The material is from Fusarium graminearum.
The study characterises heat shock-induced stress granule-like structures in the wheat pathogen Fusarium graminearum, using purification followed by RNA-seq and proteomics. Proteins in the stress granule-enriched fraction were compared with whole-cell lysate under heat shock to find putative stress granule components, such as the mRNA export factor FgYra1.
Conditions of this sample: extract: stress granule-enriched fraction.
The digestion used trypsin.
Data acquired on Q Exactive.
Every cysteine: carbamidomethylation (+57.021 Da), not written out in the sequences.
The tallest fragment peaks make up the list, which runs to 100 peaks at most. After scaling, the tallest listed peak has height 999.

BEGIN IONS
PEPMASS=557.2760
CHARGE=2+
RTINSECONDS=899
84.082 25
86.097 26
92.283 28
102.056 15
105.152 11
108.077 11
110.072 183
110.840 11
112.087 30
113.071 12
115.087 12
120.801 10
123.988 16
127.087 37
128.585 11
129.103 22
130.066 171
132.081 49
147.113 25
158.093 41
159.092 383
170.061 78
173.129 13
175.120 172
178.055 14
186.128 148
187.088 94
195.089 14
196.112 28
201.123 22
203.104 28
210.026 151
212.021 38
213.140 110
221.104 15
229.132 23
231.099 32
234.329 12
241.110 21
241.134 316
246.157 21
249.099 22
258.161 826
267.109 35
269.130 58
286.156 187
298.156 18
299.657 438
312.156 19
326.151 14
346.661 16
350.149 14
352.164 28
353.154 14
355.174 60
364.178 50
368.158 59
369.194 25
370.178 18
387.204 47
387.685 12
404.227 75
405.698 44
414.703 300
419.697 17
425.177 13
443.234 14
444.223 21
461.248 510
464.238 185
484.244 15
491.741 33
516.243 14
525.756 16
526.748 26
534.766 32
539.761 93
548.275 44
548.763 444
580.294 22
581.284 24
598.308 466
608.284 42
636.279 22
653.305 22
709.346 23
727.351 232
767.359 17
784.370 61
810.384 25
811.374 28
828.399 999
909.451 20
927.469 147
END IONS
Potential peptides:
1. WVTEHGGTAR | 99%
Modified residues: none
Formula: C48H72N16O15
Error: +1.0 ppm
Cleavages seen: 8 of 9
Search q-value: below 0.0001
Taxon: Gibberella zeae
Peak annotations: 828.399 y8+, 258.161 a2+, 461.248 y5+, 598.308 y6+, 548.763 precursor-NH3++, 299.657 y6++, 159.092 immonium W, 414.703 y8++, 727.351 y7+, 286.156 b2+, 464.238 y9++, 110.072 immonium H, 175.120 y1+, 927.469 y9+, 404.227 y4+, 355.174 y7-H2O++, 368.158 internal TEH, 364.178 y7++, 387.204 b3+, 548.275 precursor-H2O++, 405.698 y8-H2O++, 158.093 y1-NH3+, 267.109 internal EH, 231.099 internal TE, 112.087 immonium R-NH3, 203.104 internal TE-CO, 811.374 y8-NH3+, 369.194 b3-H2O+, 810.384 y8-H2O+, 581.284 y6-NH3+, 709.346 y7-H2O+, 229.132 y2-NH3+, 580.294 y6-H2O+, 653.305 b5+, 201.123 internal VT, 249.099 internal EH-H2O, 444.223 y5-NH3+, 246.157 y2+, 909.451 y9-H2O+, 346.661 b6-H2O++, 102.056 immonium E, 516.243 b4+, 443.234 y5-H2O+, 195.089 internal HG, 350.149 internal TEH-H2O, 425.177 internal TEHG, 173.129 internal VT-CO